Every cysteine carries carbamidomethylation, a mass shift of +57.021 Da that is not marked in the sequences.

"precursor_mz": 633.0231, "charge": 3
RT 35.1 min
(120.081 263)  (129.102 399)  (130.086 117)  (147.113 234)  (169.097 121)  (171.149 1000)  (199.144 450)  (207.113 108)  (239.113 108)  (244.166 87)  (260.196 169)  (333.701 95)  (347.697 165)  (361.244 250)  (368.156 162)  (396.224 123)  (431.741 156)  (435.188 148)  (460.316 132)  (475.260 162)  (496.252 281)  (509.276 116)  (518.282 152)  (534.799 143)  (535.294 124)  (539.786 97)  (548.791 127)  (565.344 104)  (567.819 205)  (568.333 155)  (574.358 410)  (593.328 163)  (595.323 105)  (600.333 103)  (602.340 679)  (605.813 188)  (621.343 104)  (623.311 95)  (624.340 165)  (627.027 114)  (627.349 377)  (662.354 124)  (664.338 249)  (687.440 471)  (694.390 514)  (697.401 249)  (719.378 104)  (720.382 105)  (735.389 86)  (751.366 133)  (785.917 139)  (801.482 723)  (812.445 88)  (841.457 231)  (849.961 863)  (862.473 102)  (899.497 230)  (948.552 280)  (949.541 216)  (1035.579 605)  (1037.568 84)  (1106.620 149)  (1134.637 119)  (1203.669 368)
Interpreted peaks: 147.113 -> y1+, 260.196 -> y2+, 361.244 -> y3+, 460.316 -> y4+, 574.358 -> y5+, 687.440 -> y6+, 801.482 -> y7+, 948.552 -> y8+, 1035.579 -> y9+, 1106.620 -> y10+, 1203.669 -> y11+, 602.340 -> y11++, 735.389 -> y13++, 785.917 -> y14++, 849.961 -> y15++, 899.497 -> y16++, 199.144 -> b2+, 565.344 -> b5+, 694.390 -> b6+, 347.697 -> b6++, 396.224 -> b7++, 862.473 -> b8+, 431.741 -> b8++, 475.260 -> b9++, 548.791 -> b10++, 605.813 -> b11++, 662.354 -> b12++, 719.378 -> b13++, 129.102 -> y1-H2O+, 130.086 -> y1-NH3+, 593.328 -> y11-H2O++, 841.457 -> y15-NH3++, 539.786 -> b10-H2O++, 171.149 -> a2+, 627.027 -> precursor-H2O+++, 627.349 -> precursor-NH3+++, 169.097 -> int PA, 239.113 -> int TH, 368.156 -> int THE, 496.252 -> int KTHE, 120.081 -> imm(F)
Leading candidate: VVKTHEPASFNLNVTLK
ID confidence: confident, 99%
Next best: none found
Chemical formula: C86H141N23O25
Precursor error: +0.3 ppm
Observed mass: 1896.047 Da
Order taken from the database: none

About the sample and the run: Sample conditions: run type: standard. Tandem mass spectra were obtained by HCD. The sample consists of synthetic peptides.